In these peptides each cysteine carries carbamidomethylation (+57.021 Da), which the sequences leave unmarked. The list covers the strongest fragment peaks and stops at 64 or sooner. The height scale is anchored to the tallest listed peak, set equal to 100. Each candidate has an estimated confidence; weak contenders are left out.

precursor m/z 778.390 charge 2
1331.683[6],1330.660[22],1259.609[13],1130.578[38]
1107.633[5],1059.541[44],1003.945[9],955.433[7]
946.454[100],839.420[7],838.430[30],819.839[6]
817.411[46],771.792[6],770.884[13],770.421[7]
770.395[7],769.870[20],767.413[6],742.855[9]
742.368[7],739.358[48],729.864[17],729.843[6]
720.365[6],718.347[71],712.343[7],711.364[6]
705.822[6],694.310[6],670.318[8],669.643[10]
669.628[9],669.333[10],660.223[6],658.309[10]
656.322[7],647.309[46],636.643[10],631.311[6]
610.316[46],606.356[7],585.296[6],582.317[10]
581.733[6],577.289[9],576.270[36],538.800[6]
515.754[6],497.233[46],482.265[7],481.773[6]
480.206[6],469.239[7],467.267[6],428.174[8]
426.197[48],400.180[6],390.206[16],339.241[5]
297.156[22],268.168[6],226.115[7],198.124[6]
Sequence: PQAEAIEVAAGESAGR - 99%
Modified residues: none
Formula: C64H106N20O25
Monoisotopic mass: 1554.7638 Da
Share of listed intensity explained: 72%
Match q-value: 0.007
Species: Homo sapiens
Precursor neutral mass: 1554.765 Da
Stretches of unproven order: G11-E12, S13-R16
Ions assigned:
  390.206 y4
  576.270 y6
  647.309 y7
  718.347 y8
  817.411 y9
  946.454 y10
  1059.541 y11
  1130.578 y12
  1259.609 y13
  1330.660 y14
  729.864 y15++
  226.115 b2
  297.156 b3
  426.197 b4
  497.233 b5
  610.316 b6
  739.358 b7
  838.430 b8
  480.206 b5-NH3
  198.124 a2
  469.239 a5
  711.364 a7
  769.870 prec-NH3++
  400.180 int(QAEA)

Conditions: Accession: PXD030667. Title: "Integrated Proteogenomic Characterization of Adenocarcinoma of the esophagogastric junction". In terms of species, the sample is from Homo sapiens. The digest was prepared with trypsin. Instrument: autoflex.